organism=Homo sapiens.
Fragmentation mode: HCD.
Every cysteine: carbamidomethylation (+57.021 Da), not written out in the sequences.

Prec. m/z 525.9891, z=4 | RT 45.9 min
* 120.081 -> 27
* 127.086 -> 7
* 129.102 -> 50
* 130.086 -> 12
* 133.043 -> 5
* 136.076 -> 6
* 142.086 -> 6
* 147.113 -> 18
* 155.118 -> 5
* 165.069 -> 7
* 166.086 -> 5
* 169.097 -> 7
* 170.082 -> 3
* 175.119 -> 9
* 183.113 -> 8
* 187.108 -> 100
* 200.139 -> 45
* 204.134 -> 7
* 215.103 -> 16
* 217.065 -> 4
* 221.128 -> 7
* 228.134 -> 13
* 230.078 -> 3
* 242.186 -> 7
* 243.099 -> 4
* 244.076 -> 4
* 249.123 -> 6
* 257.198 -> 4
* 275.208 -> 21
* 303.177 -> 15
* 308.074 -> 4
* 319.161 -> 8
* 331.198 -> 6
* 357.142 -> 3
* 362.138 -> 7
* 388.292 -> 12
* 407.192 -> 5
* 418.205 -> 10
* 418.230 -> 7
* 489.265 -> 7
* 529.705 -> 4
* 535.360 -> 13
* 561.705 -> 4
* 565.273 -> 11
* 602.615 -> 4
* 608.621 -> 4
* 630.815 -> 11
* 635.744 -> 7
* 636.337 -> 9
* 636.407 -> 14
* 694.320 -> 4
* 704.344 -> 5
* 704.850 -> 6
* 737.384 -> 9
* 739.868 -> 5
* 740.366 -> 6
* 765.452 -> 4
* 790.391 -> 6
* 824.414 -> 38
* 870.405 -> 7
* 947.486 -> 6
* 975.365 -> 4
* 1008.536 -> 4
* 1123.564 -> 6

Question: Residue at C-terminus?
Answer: Lysine, i.e. K.

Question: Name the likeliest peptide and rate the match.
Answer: DVM(ox)CTAFHDNEETFLKK (confidence 99%)

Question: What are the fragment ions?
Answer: 120.081 immonium F; 129.102 y1-H2O; 130.086 y1-NH3; 133.043 immonium C(cam); 147.113 y1; 187.108 a2; 215.103 b2; 221.128 TF-CO internal; 230.078 DN internal; 242.186 LK internal; 249.123 TF internal; 257.198 y2-H2O; 275.208 y2; 308.074 M(ox)C internal; 362.138 b3; 388.292 y3; 535.360 y4; 630.815 y10²⁺; 636.407 y5; 704.344 y11²⁺; 704.850 y11²⁺ 13C; 739.868 y12²⁺; 740.366 y12²⁺ 13C; 765.452 y6; 790.391 y13²⁺; 870.405 y14²⁺; 1008.536 y8; 1123.564 y9

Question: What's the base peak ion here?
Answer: At m/z 187.108: a2, corresponding to the first 2 residues (DV), charge 1+, minus CO.

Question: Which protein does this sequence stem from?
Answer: Albumin (ALB, P02768), residues 145 to 161.

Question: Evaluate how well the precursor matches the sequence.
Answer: m/z (calc) = 525.9896; error = -0.9 ppm.